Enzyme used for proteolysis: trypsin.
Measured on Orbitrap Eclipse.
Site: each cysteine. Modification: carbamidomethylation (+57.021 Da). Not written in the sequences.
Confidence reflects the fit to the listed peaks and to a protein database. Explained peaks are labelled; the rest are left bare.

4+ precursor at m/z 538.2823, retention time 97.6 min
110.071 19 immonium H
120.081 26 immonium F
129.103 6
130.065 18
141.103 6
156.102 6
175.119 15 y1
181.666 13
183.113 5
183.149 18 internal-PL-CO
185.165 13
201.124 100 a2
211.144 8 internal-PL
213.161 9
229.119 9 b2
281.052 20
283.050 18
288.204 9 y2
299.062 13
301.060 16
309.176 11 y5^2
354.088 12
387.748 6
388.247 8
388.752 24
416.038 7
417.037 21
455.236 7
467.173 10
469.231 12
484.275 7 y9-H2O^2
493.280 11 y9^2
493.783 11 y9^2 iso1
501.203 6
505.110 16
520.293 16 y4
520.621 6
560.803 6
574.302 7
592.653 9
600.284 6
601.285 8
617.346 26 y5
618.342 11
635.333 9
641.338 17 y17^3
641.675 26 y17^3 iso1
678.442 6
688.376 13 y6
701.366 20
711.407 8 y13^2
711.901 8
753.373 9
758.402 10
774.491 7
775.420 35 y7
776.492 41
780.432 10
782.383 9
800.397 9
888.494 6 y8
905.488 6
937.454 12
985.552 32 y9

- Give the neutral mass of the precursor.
  The value is 2149.100 Da, the product of (m/z − 1.00728) and 4.

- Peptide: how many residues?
  19 residues in total.

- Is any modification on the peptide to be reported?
  Nope.

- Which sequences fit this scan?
  - DLFSEHVSLHPLSAPMTLR, 0.99

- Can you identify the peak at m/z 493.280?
  The signal at m/z 493.280 is annotated y9^2: the last 9 residues (PLSAPMTLR), charge 2+.

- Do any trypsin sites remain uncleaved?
  No missed cleavages.

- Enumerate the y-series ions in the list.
  y1, y2, y4, y5, y6, y7, y8, y9, y13 and y17.

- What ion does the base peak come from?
  The peak at m/z 201.124 is the ion a2, which here means the first 2 residues (DL), charge 1+, minus CO.